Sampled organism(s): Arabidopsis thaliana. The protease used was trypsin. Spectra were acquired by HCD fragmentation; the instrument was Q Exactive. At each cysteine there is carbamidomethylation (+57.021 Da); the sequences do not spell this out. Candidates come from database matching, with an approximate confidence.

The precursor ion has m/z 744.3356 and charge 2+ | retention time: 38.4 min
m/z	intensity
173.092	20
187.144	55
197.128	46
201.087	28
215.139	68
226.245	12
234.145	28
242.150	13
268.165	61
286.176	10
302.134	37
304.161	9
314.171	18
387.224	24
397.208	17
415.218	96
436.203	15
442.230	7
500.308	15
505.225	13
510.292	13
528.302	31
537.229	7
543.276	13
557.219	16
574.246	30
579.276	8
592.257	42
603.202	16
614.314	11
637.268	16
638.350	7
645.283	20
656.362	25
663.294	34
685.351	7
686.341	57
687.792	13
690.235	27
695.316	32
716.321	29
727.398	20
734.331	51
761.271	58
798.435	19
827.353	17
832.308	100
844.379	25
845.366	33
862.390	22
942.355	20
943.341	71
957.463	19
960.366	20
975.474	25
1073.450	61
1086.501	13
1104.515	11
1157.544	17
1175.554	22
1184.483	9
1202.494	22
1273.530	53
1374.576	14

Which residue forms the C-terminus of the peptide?
Lysine (K).

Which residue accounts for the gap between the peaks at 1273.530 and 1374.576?
The spacing comes out at 101.046. That corresponds to threonine (T), residue mass 101.048.

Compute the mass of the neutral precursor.
Result 1486.657 Da; calc: (m/z − 1.00728) × 2.

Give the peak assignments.
int(TA) at 173.092 | a2 at 187.144 | b2-H2O at 197.128 | int(AE) at 201.087 | b2 at 215.139 | y2 at 234.145 | int(LQ) at 242.150 | b3-H2O at 268.165 | b3 at 286.176 | int(TAE) at 302.134 | int(AEL) at 314.171 | a4 at 387.224 | b4-H2O at 397.208 | b4 at 415.218 | y4 at 436.203 | int(AELQ) at 442.230 | a5 at 500.308 | y5-H3PO4 at 505.225 | b5-H2O at 510.292 | b5 at 528.302 | y10^2 at 537.229 | y6-H3PO4 at 592.257 | y5 at 603.202 | y12^2 at 637.268 | b6-H2O at 638.350 | b6 at 656.362 | y7-H3PO4 at 663.294 | y13^2 at 687.792 | y6 at 690.235 | b7 at 727.398 | y8-H3PO4 at 734.331 | y7 at 761.271 | b8 at 798.435 | y8 at 832.308 | y9-H3PO4 at 862.390 | y9-H2O at 942.355 | y9-NH3 at 943.341 | y9 at 960.366 | y10-H3PO4 at 975.474 | y10 at 1073.450 | y11-H3PO4 at 1104.515 | y12-H3PO4 at 1175.554 | y11-H2O at 1184.483 | y11 at 1202.494 | y12 at 1273.530 | y13 at 1374.576

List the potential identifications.
1) ITAELQAASS(ph)SDSK | very likely
2) ITAELQAASSS(ph)DSK | long shot
Localization is not certain.

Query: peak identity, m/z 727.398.
mz=727.398; ion=b7; description=the first 7 residues (ITAELQA), charge 1+